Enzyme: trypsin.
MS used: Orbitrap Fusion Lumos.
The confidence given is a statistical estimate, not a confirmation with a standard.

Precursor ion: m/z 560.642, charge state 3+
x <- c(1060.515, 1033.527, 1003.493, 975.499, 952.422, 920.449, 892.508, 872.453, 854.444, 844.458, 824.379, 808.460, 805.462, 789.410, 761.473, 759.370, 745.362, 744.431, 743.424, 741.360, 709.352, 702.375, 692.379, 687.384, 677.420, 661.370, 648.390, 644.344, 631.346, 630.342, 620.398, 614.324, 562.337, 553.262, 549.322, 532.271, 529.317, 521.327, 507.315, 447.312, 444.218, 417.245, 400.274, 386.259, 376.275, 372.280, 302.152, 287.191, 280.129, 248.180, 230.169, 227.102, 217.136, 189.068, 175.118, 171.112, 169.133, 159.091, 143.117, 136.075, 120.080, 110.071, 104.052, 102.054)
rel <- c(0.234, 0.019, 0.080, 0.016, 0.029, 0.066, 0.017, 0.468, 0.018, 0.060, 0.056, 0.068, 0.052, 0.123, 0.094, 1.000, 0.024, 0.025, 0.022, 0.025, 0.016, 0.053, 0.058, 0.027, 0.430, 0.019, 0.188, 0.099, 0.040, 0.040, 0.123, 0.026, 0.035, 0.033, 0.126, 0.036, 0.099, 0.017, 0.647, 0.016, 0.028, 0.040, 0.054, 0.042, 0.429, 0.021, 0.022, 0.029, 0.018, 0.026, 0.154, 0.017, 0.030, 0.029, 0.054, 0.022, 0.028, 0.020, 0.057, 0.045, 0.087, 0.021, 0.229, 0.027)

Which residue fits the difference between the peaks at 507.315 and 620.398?
gap=113.083; residue=leucine or isoleucine (L/I); residue mass=113.084

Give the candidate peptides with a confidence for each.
{"[+229.1629]-GIEDDLMGLMK[+229.1629]": "99%"}

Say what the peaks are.
102.05 imm E, 104.05 imm M, 143.12 int(GL-CO), 171.11 int(GL), 189.07 int(MG), 230.17 cleaved tag, 287.19 b_1, 302.15 int(LMG), 372.28 a_2, 376.28 y_1, 400.27 b_2, 507.32 y_2, 529.32 b_3, 620.40 y_3, 644.34 b_4, 677.42 y_4, 741.36 b_5-H2O, 759.37 b_5, 808.46 y_5, 844.46 a_6, 854.44 b_6-H2O, 872.45 b_6, 975.50 a_7, 1003.49 b_7, 1060.52 b_8

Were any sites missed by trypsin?
None present.

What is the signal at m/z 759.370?
The peak at m/z 759.370 is the ion b_5, which here means the first 5 residues (GIEDD), charge 1+.